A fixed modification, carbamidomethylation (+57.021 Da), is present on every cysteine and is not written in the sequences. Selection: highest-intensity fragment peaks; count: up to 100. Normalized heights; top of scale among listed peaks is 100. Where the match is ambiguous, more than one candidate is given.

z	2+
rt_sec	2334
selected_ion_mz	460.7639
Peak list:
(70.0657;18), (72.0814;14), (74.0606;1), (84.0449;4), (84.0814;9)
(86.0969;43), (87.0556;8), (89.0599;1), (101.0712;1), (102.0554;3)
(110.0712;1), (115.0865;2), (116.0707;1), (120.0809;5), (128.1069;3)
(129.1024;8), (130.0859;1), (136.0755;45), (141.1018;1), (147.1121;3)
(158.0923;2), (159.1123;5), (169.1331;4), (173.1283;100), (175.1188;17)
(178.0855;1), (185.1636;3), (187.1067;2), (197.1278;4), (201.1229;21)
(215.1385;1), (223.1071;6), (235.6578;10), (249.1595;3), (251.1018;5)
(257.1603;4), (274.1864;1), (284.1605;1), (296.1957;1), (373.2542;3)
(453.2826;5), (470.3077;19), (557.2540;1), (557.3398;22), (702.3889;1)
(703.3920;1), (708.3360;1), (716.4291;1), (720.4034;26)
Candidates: {"SLYSPVVR": 0.99}
Elemental formula: C42H69N11O12
Error: +0.6 ppm
Share of listed intensity explained: 84%
Backbone bonds with an ion: 6 of 7
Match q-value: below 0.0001
Measured neutral mass: 919.513 Da
Order not shown by the fragments: S1-L2
Ion assignments:
m/z 70.0657: immonium P
m/z 72.0814: immonium V
m/z 86.0969: immonium L/I
m/z 136.0755: immonium Y
m/z 158.0923: y1-NH3+
m/z 169.1331: int PV-CO
m/z 173.1283: a2+
m/z 175.1188: y1+
m/z 197.1278: int PV
m/z 201.1229: b2+
m/z 223.1071: int YS-CO
m/z 235.6578: y4++
m/z 251.1018: int YS
m/z 257.1603: y2-NH3+
m/z 274.1864: y2+
m/z 284.1605: int SPV
m/z 296.1957: int PVV
m/z 373.2542: y3+
m/z 453.2826: y4-NH3+
m/z 470.3077: y4+
m/z 557.3398: y5+
m/z 702.3889: y6-H2O+
m/z 720.4034: y6+

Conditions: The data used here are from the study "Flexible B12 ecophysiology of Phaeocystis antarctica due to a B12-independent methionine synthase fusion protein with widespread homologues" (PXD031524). The sample was prepared from Phaeocystis antarctica. Proteolytic enzyme: trypsin. Data were collected on Q Exactive.